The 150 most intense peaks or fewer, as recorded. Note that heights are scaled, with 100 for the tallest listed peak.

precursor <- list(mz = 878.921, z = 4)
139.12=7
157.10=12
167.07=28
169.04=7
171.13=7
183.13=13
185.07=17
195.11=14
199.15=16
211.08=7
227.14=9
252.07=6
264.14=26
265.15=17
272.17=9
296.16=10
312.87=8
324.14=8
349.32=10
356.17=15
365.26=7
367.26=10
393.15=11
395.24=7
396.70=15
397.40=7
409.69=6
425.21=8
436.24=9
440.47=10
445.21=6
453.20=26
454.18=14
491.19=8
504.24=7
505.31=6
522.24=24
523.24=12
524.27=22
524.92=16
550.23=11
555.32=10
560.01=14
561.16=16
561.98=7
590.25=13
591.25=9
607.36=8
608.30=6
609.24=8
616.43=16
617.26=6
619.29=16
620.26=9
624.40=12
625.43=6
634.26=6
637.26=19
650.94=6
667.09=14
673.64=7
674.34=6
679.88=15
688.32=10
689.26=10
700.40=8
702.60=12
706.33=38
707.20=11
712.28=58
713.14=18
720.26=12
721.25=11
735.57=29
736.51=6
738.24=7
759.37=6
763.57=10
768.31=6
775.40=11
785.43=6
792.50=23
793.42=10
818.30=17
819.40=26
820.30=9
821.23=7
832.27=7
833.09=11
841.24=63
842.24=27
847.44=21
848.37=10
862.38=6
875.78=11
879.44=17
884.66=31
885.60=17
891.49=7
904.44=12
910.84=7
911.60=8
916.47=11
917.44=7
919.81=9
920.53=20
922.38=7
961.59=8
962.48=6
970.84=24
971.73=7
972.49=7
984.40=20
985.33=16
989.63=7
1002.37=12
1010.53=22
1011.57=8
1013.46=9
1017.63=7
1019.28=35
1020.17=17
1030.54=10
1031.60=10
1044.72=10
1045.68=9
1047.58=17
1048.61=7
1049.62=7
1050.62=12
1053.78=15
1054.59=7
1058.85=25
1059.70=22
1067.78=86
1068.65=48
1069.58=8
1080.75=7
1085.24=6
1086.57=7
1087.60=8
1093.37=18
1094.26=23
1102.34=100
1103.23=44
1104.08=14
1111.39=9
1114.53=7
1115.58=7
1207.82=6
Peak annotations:
272.17  y2+
624.40  y5+
792.50  y7+
1047.58  y10+
841.24  y16++
884.66  y17++
970.84  y19++
1019.28  y20++
199.15  b2+
609.24  b6+
738.24  b7+
1002.37  b9+
157.10  y1-H2O+
365.26  b4-H2O+
904.44  b9-H3PO4+
984.40  b9-H2O+
1114.53  b11-H3PO4+
916.47  b18-H3PO4++
171.13  a2+
1102.34  y22-H3PO4++ or y21++
625.43  y5+ iso1
793.42  y7+ iso1
1048.61  y10+ iso1
Call: TPSPPEEPS(ph)PLPS(ph)PTASPNHTLAPASPAPVRPR
Probability correct: 20%
Alternative assignments: TPSPPEEPS(ph)PLPSPTAS(ph)PNHTLAPASPAPVRPR (prob. 15%); TPSPPEEPS(ph)PLPSPT(ph)ASPNHTLAPASPAPVRPR (prob. 15%); TPS(ph)PPEEPSPLPS(ph)PTASPNHTLAPASPAPVRPR (prob. 15%)
Too few site-determining ions to place the modification firmly.
Observed mass: 3511.655 Da

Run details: The sample material stems from Mus musculus. The spectra were recorded on Orbitrap Fusion Lumos. Fragment masses are of low resolution, good to about 0.5 m/z.